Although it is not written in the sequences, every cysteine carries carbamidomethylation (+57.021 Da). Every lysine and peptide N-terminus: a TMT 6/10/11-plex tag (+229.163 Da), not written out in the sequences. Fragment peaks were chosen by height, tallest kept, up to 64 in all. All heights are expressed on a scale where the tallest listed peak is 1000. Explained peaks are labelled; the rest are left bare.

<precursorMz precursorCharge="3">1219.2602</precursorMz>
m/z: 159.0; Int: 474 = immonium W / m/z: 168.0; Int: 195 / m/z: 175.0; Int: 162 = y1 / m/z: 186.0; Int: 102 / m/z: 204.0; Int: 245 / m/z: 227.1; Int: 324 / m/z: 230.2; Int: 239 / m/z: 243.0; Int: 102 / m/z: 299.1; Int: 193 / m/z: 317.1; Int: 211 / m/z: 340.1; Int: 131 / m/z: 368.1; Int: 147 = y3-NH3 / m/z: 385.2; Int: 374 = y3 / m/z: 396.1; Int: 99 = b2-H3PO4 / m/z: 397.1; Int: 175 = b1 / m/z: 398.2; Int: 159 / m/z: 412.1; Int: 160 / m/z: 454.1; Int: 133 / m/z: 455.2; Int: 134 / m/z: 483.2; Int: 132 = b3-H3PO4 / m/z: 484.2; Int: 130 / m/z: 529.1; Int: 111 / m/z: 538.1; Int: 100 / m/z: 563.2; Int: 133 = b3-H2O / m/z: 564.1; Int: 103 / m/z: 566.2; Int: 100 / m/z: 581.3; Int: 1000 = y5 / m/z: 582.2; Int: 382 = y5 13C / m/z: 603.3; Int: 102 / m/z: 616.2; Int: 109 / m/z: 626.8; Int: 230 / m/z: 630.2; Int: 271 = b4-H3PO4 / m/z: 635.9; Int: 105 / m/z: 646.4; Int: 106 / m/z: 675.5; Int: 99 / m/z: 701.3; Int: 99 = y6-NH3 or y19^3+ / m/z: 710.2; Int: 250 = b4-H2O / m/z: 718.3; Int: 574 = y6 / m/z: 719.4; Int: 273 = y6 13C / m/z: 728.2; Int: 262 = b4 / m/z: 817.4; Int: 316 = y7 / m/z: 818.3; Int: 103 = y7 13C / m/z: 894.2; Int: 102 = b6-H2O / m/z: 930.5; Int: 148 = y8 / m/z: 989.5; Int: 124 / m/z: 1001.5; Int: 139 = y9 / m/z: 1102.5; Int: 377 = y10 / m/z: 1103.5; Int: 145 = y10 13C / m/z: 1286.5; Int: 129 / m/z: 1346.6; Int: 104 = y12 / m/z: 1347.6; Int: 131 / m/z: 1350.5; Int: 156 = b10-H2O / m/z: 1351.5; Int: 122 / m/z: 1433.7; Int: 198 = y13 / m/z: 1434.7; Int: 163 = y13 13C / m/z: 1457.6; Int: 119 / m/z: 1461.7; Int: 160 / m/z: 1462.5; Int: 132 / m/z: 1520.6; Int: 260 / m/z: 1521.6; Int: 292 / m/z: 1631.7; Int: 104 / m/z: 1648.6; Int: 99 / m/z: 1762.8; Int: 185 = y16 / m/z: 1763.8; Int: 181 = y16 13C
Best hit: S(ph)PSM(ox)PSLNQTWPELNQSSEDTAIVHPVPIR (90%); alternatively SPS(ph)M(ox)PSLNQTWPELNQSSEDTAIVHPVPIR (10%)
Modifications: phosphorylation on S1 and oxidation on M4
Bonds covered: 13 of 29
Neutral mass: 3654.759 Da

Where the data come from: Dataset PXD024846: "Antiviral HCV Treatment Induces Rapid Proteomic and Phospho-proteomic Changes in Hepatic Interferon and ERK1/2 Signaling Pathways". The sample was taken from Homo sapiens. Lysates reduced, alkylated, methanol/chloroform precipitated, LysC/trypsin digested, TMT10plex labelled, pooled; Fe-NTA phosphopeptide enrichment; nanoLC C18 Orbitrap, SPS-MS3 (HCD) and a second HCD-MS2 ion-trap analysis. Sample conditions: material: liver biopsy; clinical group: chronic hepatitis C virus infection; treatment: before and after direct-acting antiviral therapy mixed in TMT plex. Acquisition instrument: Orbitrap Fusion. Fragment masses are of low resolution, good to about 0.5 m/z.